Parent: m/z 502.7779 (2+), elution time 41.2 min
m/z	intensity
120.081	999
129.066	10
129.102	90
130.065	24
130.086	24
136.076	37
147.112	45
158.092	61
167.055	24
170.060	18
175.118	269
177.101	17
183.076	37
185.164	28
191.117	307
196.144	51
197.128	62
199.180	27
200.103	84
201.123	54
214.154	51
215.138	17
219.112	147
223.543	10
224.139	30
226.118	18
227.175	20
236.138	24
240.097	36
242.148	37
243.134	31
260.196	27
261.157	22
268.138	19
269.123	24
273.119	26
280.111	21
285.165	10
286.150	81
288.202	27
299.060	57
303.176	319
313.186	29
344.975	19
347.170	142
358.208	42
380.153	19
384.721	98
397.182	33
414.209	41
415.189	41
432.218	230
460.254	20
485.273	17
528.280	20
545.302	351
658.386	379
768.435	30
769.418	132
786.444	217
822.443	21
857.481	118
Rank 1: FAQLIEQR
Est. probability: 99%
Chemical formula: C45H73N13O13 | Cleavages seen: 7 of 7 | Protein match: Lysophosphatidic acid phosphatase type 6 (Acp6, Q8BP40) | Position in protein: 265-272 | Protein's organism: Mus musculus | Stretches of unproven order: none
Fragment annotation:
m/z 120.081: imm. F
m/z 658.386: y5
m/z 545.302: y4
m/z 303.176: y2
m/z 191.117: a2
m/z 175.118: y1
m/z 432.218: y3
m/z 786.444: y6
m/z 219.112: b2
m/z 347.170: b3
m/z 769.418: y6-17
m/z 857.481: y7
m/z 384.721: y6-18^2
m/z 200.103: internal AQ
m/z 286.150: y2-17
m/z 158.092: y1-17
m/z 214.154: internal QL-28
m/z 414.209: y3-18
m/z 415.189: y3-17
m/z 242.148: internal QL
m/z 243.134: internal IE
m/z 768.435: y6-18
m/z 313.186: internal AQL
m/z 199.180: internal LI-28
m/z 227.175: internal LI
m/z 460.254: b4
m/z 528.280: y4-17
m/z 215.138: internal IE-28
m/z 285.165: y2-18

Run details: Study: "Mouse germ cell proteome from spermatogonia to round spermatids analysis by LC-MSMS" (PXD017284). The analysed material came from Mus musculus. The sample: material: male germ cells; fraction: fraction 3. The digestion used trypsin. Acquisition: HCD on Q Exactive HF.